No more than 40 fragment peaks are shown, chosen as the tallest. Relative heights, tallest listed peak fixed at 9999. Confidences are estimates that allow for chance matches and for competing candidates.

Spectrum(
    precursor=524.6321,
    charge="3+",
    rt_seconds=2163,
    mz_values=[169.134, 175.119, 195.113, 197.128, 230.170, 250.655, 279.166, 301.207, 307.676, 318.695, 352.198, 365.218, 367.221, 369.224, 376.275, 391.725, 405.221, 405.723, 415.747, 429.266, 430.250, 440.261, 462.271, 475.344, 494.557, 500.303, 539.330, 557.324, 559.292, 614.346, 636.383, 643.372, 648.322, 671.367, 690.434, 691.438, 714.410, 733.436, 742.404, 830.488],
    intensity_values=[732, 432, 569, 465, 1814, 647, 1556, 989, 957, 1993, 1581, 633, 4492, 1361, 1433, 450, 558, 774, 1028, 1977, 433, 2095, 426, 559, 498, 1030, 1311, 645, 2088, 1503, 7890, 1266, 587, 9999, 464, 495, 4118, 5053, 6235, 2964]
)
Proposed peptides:
* (+229.16)-AQAGGGAPPPVAPPR, 99%
PTMs: a TMT 6/10/11-plex tag on the N-terminus
Theoretical neutral mass: 1570.8783 Da
Error: -2.4 ppm
Cleavages seen: 13 of 14
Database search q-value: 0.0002
Order not fixed by the main ion series: none
Fragment assignments:
671.367 b6+
636.383 y6+
742.404 b7+
733.436 y7+
367.221 y7++
714.410 a7+
830.488 y8+
440.261 y4+
318.695 y6++
429.266 b2+
230.170 tag ion
352.198 y3-NH3+
614.346 b5+
369.224 y3+
539.330 y5+
643.372 a6+
500.303 b3+
415.747 y8++
301.207 b1+
169.134 int PV-CO
557.324 b4+
365.218 int PPVA
195.113 int PP
197.128 int PV
175.119 y1+
462.271 int PPPVA

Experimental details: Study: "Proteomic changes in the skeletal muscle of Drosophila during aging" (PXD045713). The sample under study is from Drosophila melanogaster. Experimental condition: run type: fraction series; strain: w1118; material: thorax (skeletal muscle), male; mixed conditions: age 1 week and 8 weeks; fraction: 10. The protease used was trypsin. Spectra were acquired by HCD fragmentation; the instrument was Orbitrap Fusion.